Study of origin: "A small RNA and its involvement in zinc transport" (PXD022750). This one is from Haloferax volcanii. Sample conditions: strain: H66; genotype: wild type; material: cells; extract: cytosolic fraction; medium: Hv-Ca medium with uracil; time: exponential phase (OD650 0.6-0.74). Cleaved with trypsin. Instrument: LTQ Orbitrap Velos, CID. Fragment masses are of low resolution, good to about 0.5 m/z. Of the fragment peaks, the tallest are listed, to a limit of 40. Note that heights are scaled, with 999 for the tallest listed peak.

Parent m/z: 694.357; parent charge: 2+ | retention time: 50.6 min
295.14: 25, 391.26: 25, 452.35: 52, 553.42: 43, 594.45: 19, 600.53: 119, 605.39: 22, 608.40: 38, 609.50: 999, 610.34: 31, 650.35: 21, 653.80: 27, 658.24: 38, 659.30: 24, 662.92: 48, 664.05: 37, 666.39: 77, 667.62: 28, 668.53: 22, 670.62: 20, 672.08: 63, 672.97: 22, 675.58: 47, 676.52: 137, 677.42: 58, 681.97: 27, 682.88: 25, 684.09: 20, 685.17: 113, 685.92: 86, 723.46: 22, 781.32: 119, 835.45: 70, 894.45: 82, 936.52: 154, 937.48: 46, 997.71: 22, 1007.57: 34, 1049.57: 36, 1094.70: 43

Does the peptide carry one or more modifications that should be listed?
No modifications to list.

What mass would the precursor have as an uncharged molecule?
Result 1386.699 Da; calc: (m/z − 1.00728) × 2.

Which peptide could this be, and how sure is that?
#1 GLPALTDDTITDR - near certain

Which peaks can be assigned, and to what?
  391.26 y3+
  452.35 b5+
  553.42 b6+
  600.53 y11-H2O++
  605.39 y5+
  609.50 y11++
  650.35 b7-H2O+
  685.17 p-H2O++
  835.45 y7+
  936.52 y8+
  937.48 y8+ M+1
  997.71 b10+
  1049.57 y9+

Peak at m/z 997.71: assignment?
m/z: 997.71 | Ion: b10+ | Description: the first 10 residues (GLPALTDDTI), charge 1+

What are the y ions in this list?
y3, y5, y7, y8, y9 and y11.